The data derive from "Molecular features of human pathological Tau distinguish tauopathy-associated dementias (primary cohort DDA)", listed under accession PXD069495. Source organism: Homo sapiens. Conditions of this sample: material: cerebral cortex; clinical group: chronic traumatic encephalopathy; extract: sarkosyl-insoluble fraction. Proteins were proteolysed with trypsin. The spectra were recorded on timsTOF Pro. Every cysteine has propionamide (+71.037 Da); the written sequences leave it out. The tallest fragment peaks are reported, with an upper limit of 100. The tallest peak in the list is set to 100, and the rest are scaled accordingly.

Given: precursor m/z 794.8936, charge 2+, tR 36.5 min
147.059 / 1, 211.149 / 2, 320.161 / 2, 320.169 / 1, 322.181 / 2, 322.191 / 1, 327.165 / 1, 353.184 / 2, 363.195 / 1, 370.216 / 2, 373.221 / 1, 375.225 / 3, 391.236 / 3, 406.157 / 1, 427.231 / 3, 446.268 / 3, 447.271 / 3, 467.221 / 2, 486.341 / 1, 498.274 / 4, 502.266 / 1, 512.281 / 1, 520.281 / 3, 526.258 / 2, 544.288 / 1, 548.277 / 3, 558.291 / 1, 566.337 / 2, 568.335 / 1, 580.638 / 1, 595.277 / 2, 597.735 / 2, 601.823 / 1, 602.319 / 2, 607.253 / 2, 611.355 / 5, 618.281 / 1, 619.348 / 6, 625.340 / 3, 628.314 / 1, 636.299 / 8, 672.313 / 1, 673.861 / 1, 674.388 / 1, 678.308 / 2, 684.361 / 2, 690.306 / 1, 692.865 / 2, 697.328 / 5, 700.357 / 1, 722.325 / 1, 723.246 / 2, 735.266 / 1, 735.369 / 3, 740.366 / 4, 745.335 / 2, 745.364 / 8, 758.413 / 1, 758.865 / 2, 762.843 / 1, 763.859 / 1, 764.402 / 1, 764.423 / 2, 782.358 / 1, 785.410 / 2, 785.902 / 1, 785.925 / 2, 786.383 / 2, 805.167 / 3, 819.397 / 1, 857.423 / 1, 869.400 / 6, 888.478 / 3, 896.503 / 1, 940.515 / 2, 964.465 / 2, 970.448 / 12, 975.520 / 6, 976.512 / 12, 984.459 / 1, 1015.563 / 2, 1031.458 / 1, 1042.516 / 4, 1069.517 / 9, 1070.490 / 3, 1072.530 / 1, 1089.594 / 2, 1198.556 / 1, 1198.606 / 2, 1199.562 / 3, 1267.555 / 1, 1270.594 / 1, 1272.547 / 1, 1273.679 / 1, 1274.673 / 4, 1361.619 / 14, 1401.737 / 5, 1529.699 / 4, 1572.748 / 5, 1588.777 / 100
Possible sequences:
1. VKYEVTEDVYTSR (99%)
Modifications: none
Precursor error: -3.4 ppm
Bonds covered: 10 of 12
Source protein: DCC-interacting protein 13-alpha (APPL1, Q9UKG1)
Order not shown by the fragments: T11-R13
Marked peaks:
mz,ion
1361.619,y11
970.448,y8
1069.517,y9
745.364,y12++
869.400,y7
619.348,b5
740.366,y6
520.281,b4
391.236,b3
625.340,y5
602.319,b5-NH3
964.465,b8
786.383,p-NH3++
526.258,y4
1198.556,y10
785.902,p-H2O++
363.195,y3
672.313,y11-H2O++
373.221,b3-H2O
502.266,b4-H2O